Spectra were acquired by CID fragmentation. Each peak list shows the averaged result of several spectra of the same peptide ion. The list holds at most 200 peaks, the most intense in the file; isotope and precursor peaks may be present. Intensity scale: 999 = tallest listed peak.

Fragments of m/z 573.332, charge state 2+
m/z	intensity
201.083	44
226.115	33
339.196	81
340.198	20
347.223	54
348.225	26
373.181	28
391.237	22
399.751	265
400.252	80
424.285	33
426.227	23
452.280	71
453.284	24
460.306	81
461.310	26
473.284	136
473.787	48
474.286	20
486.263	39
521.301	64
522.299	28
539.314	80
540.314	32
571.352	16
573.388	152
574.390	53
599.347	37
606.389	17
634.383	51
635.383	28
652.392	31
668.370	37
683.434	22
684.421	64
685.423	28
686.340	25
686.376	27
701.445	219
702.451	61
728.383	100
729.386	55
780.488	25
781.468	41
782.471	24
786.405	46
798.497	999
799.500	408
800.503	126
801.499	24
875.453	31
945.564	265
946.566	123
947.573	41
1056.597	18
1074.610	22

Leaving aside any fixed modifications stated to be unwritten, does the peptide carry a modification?
No, nothing to report.

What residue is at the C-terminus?
It is lysine (K).

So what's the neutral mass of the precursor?
1144.649 Da, found by subtracting 1.00728 from the m/z and multiplying the difference by 2.

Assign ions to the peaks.
798.497,y_7
799.500,y_7 iso1
399.751,y_7 2+
945.564,y_8
701.445,y_6
473.284,y_8 2+
800.503,y_7 iso2
946.566,y_8 iso1
460.306,y_4
339.196,internal PQL
539.314,internal PQLLS
400.252,y_7 2+ iso1
452.280,internal PQLL
684.421,y_6-NH3
702.451,y_6 iso1
347.223,y_3
473.787,y_8 2+ iso1
201.083,b_2
947.573,y_8 iso2
781.468,y_7-NH3
486.263,internal FPQL
226.115,internal PQ
540.314,internal PQLLS iso1
652.392,internal PQLLSI
373.181,internal FPQ
685.423,y_6-NH3 iso1
348.225,y_3 iso1
461.310,y_4 iso1
686.340,b_6
780.488,y_7-H2O
453.284,internal PQLL iso1
782.471,y_7-NH3 iso1
801.499,y_7 iso3
683.434,y_6-H2O
391.237,y_7-NH3 2+
1074.610,y_9
474.286,y_8 2+ iso2
340.198,internal PQL iso1
1056.597,y_9-H2O

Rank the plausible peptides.
1. AEFPQLLSIK, probability 99%

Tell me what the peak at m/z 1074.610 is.
It is y_9 at m/z 1074.610: the last 9 residues (EFPQLLSIK), charge 1+.

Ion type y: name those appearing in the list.
y3, y4, y6, y7, y8 and y9.